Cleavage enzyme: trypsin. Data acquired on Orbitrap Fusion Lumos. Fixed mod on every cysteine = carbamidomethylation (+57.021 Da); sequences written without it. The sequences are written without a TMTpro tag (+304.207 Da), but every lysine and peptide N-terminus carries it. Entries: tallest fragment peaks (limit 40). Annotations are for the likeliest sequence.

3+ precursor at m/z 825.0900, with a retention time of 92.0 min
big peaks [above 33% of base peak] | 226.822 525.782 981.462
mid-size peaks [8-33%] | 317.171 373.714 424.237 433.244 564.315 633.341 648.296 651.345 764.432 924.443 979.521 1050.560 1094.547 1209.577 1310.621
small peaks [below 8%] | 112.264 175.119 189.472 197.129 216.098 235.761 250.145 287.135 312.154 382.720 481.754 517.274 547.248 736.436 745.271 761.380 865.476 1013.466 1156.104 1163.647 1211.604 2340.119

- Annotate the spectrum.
  - 175.119: y1
- 547.248: y4
- 648.296: y5
- 761.380: y6
- 924.443: y7
- 981.462: y8
- 1094.547: y9
- 1209.577: y10
- 1310.621: y11
- 564.315: b2
- 651.345: b3
- 764.432: b4
- 865.476: b5
- 979.521: b6
- 1050.560: b7
- 1163.647: b8
- 633.341: b3-H2O
- 736.436: a4
- 216.098: internal-QS
- 287.135: internal-TNA

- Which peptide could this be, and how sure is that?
  MQSITNALTDLGYLTQEDR, 99%